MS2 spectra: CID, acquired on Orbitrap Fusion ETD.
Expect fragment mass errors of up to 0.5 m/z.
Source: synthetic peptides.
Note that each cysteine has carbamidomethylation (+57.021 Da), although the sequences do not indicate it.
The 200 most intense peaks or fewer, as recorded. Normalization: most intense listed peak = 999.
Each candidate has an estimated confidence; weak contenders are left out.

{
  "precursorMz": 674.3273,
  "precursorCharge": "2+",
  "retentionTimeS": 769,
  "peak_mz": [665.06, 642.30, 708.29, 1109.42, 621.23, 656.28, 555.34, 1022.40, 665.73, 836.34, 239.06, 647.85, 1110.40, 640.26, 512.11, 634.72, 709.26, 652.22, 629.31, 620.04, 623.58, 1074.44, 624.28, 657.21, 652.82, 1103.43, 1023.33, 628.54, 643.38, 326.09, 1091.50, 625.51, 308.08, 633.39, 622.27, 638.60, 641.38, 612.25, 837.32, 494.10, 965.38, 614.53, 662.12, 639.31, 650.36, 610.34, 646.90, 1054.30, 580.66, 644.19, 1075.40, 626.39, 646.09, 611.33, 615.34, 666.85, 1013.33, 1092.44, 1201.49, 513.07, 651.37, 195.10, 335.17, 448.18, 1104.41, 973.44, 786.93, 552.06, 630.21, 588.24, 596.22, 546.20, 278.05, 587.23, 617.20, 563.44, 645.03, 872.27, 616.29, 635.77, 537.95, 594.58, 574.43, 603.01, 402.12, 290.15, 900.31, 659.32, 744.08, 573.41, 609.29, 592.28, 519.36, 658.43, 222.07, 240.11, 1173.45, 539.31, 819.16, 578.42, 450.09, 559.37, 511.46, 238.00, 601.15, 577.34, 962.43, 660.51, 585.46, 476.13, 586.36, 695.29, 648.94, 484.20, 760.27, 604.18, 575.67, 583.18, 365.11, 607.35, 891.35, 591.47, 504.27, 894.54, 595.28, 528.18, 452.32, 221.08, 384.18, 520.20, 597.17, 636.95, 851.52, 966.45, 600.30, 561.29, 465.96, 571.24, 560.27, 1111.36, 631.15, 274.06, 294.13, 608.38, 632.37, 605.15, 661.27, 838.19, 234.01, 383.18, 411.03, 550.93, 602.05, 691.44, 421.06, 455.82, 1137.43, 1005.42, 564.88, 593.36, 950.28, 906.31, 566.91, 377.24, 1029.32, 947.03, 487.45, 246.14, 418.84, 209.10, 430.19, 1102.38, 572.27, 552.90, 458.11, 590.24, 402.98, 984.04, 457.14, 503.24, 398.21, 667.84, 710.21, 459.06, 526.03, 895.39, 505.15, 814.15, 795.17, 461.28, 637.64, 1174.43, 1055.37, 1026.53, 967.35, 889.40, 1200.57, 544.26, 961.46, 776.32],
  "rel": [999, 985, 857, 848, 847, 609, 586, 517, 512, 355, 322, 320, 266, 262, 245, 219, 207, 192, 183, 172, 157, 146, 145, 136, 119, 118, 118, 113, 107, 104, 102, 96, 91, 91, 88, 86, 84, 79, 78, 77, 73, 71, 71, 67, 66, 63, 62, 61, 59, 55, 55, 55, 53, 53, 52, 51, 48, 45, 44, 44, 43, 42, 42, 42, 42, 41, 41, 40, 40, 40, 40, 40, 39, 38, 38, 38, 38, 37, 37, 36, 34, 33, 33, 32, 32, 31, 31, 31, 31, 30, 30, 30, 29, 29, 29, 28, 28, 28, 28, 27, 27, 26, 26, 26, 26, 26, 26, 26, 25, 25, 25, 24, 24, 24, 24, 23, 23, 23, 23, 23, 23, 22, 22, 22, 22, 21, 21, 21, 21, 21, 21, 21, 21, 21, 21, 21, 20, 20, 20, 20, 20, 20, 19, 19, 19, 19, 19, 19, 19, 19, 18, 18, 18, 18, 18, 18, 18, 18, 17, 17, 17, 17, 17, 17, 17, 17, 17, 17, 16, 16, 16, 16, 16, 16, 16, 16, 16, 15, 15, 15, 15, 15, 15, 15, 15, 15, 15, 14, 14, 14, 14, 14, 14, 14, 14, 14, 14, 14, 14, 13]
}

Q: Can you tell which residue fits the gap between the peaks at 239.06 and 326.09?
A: Measured gap 87.03 versus residue mass 87.03: a match to serine (S).

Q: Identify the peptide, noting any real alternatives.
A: THSGEKPYICR
Confidence in the match: 99%

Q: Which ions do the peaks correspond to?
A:
| m/z | ion |
|---|---|
| 665.06 | precursor-H2O++ |
| 708.29 | y5+ |
| 1109.42 | y9+ |
| 555.34 | y9++ |
| 1022.40 | y8+ |
| 836.34 | y6+ |
| 239.06 | b2+ |
| 1110.40 | y9+ iso1 |
| 640.26 | b6+ |
| 512.11 | b5+ |
| 709.26 | y5+ iso1 |
| 623.58 | y10++ |
| 1023.33 | y8+ iso1 |
| 326.09 | b3+ |
| 1091.50 | y9-H2O+ |
| 308.08 | b3-H2O+ |
| 641.38 | b6+ iso1 |
| 837.32 | y6+ iso1 |
| 494.10 | b5-H2O+ |
| 965.38 | y7+ |
| 1013.33 | b9+ |
| 513.07 | b5+ iso1 |
| 448.18 | y3+ |
| 900.31 | b8+ |
| 1173.45 | b10+ |
| 365.11 | b4-H2O+ |
| 221.08 | b2-H2O+ |
| 966.45 | y7+ iso1 |
| 1174.43 | b10+ iso1 |

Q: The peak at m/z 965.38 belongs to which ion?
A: The peak at m/z 965.38 is y7+: the last 7 residues (EKPYICR), charge 1+.

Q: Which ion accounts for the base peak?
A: You are looking at precursor-H2O++ at m/z 665.06, which corresponds to the whole peptide after loss of water.